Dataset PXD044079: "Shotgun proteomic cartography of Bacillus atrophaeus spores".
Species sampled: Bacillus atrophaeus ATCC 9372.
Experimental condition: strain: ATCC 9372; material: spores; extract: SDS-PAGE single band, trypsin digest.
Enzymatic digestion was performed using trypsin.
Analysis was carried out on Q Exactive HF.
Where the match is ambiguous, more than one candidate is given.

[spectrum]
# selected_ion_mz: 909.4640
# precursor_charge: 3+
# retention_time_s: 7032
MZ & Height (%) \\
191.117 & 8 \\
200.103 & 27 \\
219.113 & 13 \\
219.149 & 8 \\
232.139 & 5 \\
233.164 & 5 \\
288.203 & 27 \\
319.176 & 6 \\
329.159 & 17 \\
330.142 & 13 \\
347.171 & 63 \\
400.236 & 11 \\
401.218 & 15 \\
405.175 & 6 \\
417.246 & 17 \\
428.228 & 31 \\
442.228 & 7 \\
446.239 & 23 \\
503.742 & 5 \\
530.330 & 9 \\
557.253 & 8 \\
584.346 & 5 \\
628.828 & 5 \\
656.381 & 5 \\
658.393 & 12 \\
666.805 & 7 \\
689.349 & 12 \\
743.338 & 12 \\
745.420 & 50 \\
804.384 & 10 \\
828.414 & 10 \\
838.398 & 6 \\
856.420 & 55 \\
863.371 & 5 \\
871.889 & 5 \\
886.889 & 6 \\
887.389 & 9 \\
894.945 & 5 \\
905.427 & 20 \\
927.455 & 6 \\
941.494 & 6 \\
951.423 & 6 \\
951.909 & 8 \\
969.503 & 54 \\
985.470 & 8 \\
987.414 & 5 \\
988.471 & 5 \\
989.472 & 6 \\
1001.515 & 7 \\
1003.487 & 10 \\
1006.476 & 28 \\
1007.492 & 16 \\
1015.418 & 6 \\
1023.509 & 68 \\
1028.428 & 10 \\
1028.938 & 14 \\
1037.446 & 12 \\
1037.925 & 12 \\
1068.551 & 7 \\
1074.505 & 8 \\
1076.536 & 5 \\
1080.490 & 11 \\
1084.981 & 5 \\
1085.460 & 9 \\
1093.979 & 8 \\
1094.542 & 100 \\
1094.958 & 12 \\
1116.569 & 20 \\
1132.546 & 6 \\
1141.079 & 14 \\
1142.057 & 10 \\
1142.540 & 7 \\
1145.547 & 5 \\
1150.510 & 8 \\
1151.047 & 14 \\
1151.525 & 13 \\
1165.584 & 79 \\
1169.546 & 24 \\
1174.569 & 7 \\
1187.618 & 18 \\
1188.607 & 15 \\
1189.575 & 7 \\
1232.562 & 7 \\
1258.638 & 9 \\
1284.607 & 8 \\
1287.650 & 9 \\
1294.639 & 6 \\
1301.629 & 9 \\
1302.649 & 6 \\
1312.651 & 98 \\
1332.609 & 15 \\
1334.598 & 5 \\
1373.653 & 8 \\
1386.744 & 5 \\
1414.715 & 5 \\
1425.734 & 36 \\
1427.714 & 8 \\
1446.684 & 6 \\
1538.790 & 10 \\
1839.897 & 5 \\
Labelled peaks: y2 +LR at 288.203, y3 +E at 417.246, y4 +I at 530.330, y5 +Q at 658.393, y6 +S at 745.420, y8 +DY at 1023.509, y9 +A at 1094.542, y10 +A at 1165.584, y11 +F at 1312.651, y12 +I at 1425.734, y19++ at 1141.079, b2 +QA at 200.103, b3 +F at 347.171, b4 +V at 446.239, y8-NH3 at 1006.476, y8-NH3++ at 503.742, y9-H2O at 1076.536, y11-H2O at 1294.639, b3-H2O at 329.159, b3-NH3 at 330.142, b4-H2O at 428.228, b9-NH3 at 985.470, a3 at 319.176, int. AF-CO at 191.117, int. AF at 219.113, int. FAAD at 405.175, int. PSEK at 442.228, int. PSEKD at 557.253, int. PSEKDW at 743.338
ID: QAFVPSEKDWLIFAADYSQIELR
Reliability: very strong
Modifications: none; Molecular formula: C127H188N30O37; Error: -1.8 ppm; Matched intensity: 52%; Bonds covered: 13 of 22; Measured neutral mass: 2725.370 Da